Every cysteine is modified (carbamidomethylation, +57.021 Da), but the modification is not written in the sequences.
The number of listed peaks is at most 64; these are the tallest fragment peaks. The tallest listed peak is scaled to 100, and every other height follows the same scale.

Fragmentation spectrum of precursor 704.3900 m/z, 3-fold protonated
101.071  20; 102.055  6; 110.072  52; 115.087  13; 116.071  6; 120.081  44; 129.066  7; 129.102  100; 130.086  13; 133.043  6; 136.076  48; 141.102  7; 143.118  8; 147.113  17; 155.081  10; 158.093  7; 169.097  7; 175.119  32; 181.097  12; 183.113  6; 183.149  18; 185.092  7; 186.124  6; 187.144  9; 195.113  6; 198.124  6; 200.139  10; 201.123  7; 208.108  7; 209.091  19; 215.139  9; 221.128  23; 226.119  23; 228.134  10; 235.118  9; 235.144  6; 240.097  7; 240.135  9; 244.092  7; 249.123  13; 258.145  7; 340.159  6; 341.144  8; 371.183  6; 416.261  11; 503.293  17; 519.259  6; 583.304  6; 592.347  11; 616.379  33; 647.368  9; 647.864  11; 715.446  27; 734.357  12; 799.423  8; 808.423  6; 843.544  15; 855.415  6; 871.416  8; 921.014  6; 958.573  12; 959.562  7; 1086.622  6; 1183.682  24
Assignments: 101.071 (Imm-Q); 158.093 (y1-NH3); 175.119 (y1); 226.119 (b2-NH3); 240.135 (int(ISG-H2O)); 258.145 (int(ISG)); 340.159 (b3-NH3); 341.144 (int(DQP)); 416.261 (y4); 503.293 (y5); 592.347 (y11^2); 616.379 (y6); 647.368 (y12-H2O^2); 647.864 (y12-NH3^2); 715.446 (y7); 799.423 (b7); 843.544 (y8); 958.573 (y9); 1086.622 (y10); 1183.682 (y11)
Suggested sequence: KNNLTLDQPQDKVISGIAR with an M+1 precursor - 75%; alternatively KNNLTLDQ[Deamidated]PQDKVISGIAR - 5%; alternatively KNN[Deamidated]LTLDQPQDKVISGIAR - 5%
Measured neutral mass: 2110.148 Da (M+1 peak)

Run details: Sample source (organism): Homo sapiens. Conditions of this sample: material: peripheral blood mononuclear cells; treatment: untreated control; extract: cytoplasmic proteins; method: LC-MS/MS, Q Exactive. The peptides result from digestion with trypsin. Peptides were fragmented with HCD.